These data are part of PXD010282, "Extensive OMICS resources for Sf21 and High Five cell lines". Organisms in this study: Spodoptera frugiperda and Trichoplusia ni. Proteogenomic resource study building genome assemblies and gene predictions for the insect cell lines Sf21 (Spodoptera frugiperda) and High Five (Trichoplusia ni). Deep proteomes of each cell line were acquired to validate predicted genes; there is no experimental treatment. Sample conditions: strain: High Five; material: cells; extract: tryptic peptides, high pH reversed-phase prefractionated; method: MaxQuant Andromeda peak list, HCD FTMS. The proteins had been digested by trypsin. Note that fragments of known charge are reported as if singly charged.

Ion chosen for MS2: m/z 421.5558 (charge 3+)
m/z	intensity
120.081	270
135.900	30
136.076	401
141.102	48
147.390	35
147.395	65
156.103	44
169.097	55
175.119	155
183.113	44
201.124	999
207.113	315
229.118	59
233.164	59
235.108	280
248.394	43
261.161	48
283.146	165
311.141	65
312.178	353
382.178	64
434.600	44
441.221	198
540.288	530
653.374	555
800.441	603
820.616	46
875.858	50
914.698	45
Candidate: DLAYFLVEHR
Chance of being right: 99%
Modified residues: none | Precursor error: +0.0 ppm | Share of listed intensity explained: 90% | Backbone bonds with an ion: 7 of 9 | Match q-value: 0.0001 | Neutral mass: 1261.646 Da | Order not fixed by the main ion series: D1-L2, A3-Y4
Ion assignments:
175.119  y1
312.178  y2
441.221  y3
540.288  y4
653.374  y5
800.441  y6
229.118  b2
201.124  a2
207.113  AY-CO internal
233.164  FL-CO internal
235.108  AY internal
261.161  FL internal
283.146  YF-CO internal
311.141  YF internal
382.178  AYF internal
120.081  imm F
136.076  imm Y